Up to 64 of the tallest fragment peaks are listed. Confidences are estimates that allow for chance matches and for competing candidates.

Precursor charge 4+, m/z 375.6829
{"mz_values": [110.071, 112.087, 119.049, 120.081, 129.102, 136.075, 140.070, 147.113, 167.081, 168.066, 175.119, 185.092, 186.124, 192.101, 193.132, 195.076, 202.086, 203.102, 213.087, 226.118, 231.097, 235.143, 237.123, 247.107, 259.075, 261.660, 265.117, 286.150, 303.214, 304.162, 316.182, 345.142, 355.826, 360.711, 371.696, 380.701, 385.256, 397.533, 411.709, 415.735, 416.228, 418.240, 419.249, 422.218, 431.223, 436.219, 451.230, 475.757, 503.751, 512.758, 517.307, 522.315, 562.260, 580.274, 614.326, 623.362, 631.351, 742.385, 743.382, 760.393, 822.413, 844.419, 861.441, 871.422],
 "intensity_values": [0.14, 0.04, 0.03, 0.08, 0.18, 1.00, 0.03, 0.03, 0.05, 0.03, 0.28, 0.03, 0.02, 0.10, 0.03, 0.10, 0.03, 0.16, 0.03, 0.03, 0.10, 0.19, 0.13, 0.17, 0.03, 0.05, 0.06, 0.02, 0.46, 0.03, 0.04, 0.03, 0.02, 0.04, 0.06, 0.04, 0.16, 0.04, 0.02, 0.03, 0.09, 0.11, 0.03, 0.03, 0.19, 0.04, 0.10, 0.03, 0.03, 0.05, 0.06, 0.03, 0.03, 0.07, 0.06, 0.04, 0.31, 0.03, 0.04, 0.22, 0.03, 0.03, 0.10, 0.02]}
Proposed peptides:
1. QYEEKNKEFER (firm, 99%)
Mods: none
Elemental formula: C65H98N18O23
Calculated mass: 1498.7052 Da
Mass error: -1.8 ppm
Matched intensity: 30%
Peak labels: y1 175.119, y2 304.162, y3 451.230, y3(2+) 226.118, y4 580.274, y6 822.413, y6(2+) 411.709, y7(2+) 475.757, y2-H2O 286.150, y4-H2O 562.260, Imm-R-NH3 112.087, Imm-F 120.081, Imm-Y 136.075
Probable second peptide in the scan: VYTENVDKR (3+, m/z 375.20): y2 303.214, y3 418.240, y4 517.307, y5 631.351, y6 760.393, y7 861.441

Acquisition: The sample analysed here came from Mus musculus. Digestion protease: trypsin. MS2 spectra: HCD, acquired on Orbitrap Exploris 480.